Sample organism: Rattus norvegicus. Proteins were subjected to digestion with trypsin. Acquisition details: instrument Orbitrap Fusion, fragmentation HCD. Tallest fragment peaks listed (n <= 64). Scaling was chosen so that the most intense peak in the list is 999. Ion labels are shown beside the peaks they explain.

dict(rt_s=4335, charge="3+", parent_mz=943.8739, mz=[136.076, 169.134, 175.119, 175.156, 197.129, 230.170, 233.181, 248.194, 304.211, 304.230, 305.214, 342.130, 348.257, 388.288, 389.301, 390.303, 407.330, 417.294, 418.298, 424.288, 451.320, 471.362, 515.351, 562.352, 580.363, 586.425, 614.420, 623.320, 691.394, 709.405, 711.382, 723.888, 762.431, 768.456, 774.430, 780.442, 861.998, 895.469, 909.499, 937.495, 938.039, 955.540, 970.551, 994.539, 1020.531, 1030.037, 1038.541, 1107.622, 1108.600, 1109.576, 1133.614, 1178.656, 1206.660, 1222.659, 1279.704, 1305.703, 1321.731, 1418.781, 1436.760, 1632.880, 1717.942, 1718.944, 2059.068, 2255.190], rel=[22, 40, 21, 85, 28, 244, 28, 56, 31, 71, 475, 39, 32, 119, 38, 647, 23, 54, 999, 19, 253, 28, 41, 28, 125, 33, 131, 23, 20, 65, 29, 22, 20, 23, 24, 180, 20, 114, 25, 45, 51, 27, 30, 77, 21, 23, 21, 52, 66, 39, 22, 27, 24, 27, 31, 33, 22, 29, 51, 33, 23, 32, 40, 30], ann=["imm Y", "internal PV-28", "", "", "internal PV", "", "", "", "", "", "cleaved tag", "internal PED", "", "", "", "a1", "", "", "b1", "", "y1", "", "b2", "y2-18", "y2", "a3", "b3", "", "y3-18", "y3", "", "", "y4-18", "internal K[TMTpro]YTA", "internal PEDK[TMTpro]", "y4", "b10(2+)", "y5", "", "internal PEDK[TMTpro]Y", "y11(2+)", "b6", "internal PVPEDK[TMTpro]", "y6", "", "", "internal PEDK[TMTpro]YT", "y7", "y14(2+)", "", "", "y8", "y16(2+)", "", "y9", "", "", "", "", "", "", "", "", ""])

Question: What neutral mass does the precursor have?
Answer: The value is 2828.600 Da, the product of (m/z − 1.00728) and 3.

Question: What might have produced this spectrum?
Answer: [TMTpro]-IPVPEDK[TMTpro]YTALVDAEEK[TMTpro] (confident, 99%)